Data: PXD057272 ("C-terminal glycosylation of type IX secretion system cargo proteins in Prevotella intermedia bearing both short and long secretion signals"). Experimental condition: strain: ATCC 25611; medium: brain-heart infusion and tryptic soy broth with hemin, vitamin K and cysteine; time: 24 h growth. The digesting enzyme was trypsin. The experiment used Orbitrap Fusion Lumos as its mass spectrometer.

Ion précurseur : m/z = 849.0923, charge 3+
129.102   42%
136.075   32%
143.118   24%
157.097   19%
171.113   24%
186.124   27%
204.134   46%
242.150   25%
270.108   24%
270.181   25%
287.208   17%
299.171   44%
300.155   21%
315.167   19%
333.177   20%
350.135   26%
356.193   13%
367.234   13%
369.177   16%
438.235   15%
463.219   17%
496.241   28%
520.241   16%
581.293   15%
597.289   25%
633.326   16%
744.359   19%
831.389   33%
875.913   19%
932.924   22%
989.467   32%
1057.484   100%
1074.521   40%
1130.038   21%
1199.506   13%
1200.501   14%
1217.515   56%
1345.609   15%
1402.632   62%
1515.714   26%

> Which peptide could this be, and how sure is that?
1) VGLQGIIDAYLGKC[Carbamidomethyl]PESFTYEGK	firm, 99%

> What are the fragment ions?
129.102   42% a2+
136.075   32% imm Y
143.118   24% int(GL-CO)
157.097   19% b2+
171.113   24% int(GL)
186.124   27% y2-H2O+
204.134   46% y2+
242.150   25% int(LQ)
270.108   24% ?
270.181   25% b3+
287.208   17% ?
299.171   44% int(GLQ)
300.155   21% int(IDA)
315.167   19% y3-H2O+
333.177   20% y3+
350.135   26% int(DAY)
356.193   13% int(GLQG)
367.234   13% ?
369.177   16% ?
438.235   15% b5-NH3+
463.219   17% int(IDAY)
496.241   28% y4+
520.241   16% y9-H2O++
581.293   15% ?
597.289   25% y5+
633.326   16% ?
744.359   19% y6+
831.389   33% y7+
875.913   19% ?
932.924   22% y16++
989.467   32% y17++
1057.484   100% y9+
1074.521   40% y19++
1130.038   21% y20-NH3++
1199.506   13% y10-H2O+
1200.501   14% y10-H2O+ 13C
1217.515   56% y10+
1345.609   15% y11+
1402.632   62% y12+
1515.714   26% y13+

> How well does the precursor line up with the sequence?
The m/z calculates to 849.0930, so the error is -0.8 ppm.